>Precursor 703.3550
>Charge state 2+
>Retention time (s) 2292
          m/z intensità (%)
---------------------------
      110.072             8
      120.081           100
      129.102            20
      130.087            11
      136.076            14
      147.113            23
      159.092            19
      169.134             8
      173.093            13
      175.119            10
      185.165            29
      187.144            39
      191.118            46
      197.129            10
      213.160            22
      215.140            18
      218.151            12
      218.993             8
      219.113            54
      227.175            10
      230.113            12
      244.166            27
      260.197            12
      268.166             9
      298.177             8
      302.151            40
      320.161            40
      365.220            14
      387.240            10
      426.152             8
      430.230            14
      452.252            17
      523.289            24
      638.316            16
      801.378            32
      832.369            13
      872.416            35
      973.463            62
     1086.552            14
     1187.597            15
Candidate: FATLTAYDASFAK [high, 99%]
PTMs: none
Precursor mass error: +2.1 ppm
Bond coverage: 11 of 12
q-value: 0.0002
Residues the ladder does not order: F1-A2
Fragment matches:
- 120.081: imm(F)
- 973.463: y(9)
- 219.113: b(2)
- 191.118: a(2)
- 302.151: b(3)-H2O
- 320.161: b(3)
- 187.144: TL-CO internal
- 872.416: y(8)
- 801.378: y(7)
- 523.289: y(5)
- 147.113: y(1)
- 129.102: y(1)-H2O
- 215.140: TL internal
- 452.252: y(4)
- 638.316: y(6)
- 1187.597: y(11)
- 1086.552: y(10)
- 365.220: y(3)
- 136.076: imm(Y)
- 173.093: AT internal
- 218.151: y(2)
- 130.087: y(1)-NH3
- 197.129: TL-H2O internal

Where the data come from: The protease here was trypsin. Analysis was carried out on Q Exactive.